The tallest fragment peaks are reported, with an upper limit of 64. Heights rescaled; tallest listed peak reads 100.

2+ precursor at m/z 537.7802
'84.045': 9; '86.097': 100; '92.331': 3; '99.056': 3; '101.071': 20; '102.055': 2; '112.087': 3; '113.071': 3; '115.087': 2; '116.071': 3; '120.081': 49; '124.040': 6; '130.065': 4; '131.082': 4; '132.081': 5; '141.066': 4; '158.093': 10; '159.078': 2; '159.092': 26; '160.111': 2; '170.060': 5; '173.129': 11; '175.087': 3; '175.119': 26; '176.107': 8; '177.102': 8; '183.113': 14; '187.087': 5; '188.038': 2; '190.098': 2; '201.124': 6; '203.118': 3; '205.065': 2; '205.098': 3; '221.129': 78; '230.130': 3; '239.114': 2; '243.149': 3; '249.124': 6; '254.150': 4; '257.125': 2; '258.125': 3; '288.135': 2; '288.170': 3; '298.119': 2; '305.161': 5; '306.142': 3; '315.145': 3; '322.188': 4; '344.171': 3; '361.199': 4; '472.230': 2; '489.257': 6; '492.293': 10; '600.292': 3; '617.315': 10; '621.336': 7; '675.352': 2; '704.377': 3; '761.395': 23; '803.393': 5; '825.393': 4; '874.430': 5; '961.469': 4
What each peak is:
- y1, 175.119
- y2, 361.199
- y3, 489.257
- y4, 617.315
- y5, 803.393
- y6, 874.430
- y7, 961.469
- b2, 201.124
- y1-NH3, 158.093
- y2-NH3, 344.171
- y3-NH3, 472.230
- y4-NH3, 600.292
- b2-H2O, 183.113
- b3-H2O, 254.150
- a2, 173.129
- internal SA-CO, 131.082
- internal SA-H2O, 141.066
- internal SA, 159.078
- internal AW-CO, 230.130
- internal QQ, 257.125
- internal AW, 258.125
- internal WQ, 315.145
- imm Q-NH3, 84.045
- imm L/I, 86.097
- imm Q, 101.071
- imm R-NH3, 112.087
- imm W, 159.092
Best candidate: ISAWQQWR
Assignment confidence: 99%
Modified residues: none; Calculated monoisotopic mass: 1073.5407 Da; Error: +4.8 ppm; Intensity explained: 51%; Backbone bonds with an ion: 7 of 7; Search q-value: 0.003; Neutral mass: 1073.546 Da; Cleavage: one end was not made by the enzyme

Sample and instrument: The proteins underwent trypsin digestion. Spectra were acquired by HCD fragmentation.